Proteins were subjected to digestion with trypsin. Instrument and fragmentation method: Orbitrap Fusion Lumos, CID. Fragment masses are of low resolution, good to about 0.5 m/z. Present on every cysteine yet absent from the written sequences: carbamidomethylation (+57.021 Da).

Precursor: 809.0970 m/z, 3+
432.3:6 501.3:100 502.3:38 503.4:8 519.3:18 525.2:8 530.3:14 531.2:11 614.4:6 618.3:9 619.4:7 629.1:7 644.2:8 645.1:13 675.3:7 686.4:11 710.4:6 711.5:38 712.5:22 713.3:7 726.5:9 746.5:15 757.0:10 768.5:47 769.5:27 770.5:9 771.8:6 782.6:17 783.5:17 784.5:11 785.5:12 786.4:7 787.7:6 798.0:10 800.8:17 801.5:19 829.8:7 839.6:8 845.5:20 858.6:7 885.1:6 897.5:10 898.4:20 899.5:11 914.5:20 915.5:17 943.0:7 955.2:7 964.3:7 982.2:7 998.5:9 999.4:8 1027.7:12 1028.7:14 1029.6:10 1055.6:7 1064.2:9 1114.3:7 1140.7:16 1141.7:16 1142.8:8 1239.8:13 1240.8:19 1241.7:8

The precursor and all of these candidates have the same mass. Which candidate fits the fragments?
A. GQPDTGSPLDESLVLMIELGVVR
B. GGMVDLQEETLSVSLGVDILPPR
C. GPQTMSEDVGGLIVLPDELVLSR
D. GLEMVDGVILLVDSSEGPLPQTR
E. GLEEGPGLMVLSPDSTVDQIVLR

D; GLEMVDGVILLVDSSEGPLPQTR. Match counts for b and y ions: 4 for A, 2 for B, 2 for C, 13 for D and 2 for E.

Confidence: 99%
Assignments: y(4)+ (501.3), y(5)+ (614.4), y(6)+ (711.5), y(7)+ (768.5), y(8)+ (897.5), b(5)+ (530.3), b(8)+ (801.5), b(9)+ (914.5), b(10)+ (1027.7), b(11)+ (1140.7), b(12)+ (1239.8), b(8)-H2O+ (783.5), y(4)+ iso1 (502.3), y(6)+ iso1 (712.5), y(7)+ iso1 (769.5), b(8)-H2O+ iso1 (784.5)